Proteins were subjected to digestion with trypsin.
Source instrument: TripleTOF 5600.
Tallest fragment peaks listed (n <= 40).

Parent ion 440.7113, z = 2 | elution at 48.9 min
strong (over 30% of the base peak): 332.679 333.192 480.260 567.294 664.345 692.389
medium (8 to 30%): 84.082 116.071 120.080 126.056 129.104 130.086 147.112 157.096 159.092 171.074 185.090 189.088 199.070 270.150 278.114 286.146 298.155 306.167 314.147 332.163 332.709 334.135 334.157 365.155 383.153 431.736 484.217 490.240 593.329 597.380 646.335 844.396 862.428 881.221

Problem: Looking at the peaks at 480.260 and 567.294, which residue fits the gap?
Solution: The gap amounts to 87.034; the matching residue is serine (S) at residue mass 87.032.

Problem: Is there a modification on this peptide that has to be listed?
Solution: None to report.

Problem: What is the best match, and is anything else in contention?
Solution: ESPSFWK
Certainty: 0.99

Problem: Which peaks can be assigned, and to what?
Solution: 147.112 = y1 +K | 333.192 = y2 +W | 480.260 = y3 +F | 567.294 = y4 +S | 664.345 = y5 +P | 332.679 = y5++ | 129.104 = y1-H2O | 130.086 = y1-NH3 | 646.335 = y5-H2O | 199.070 = b2-H2O | 383.153 = b4-H2O | 189.088 = a2 | 157.096 = internal SP-CO | 185.090 = internal SP | 314.147 = internal PSF-H2O | 332.163 = internal PSF | 334.157 = internal FW | 84.082 = immonium K-NH3 | 120.080 = immonium F | 159.092 = immonium W

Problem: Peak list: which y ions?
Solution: y1, y2, y3, y4 and y5.

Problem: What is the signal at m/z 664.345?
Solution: The signal at m/z 664.345 corresponds to y5, namely the last 5 residues (PSFWK), charge 1+.

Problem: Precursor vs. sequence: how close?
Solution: That is an error of -5.2 ppm, since the calculated m/z is 440.7136.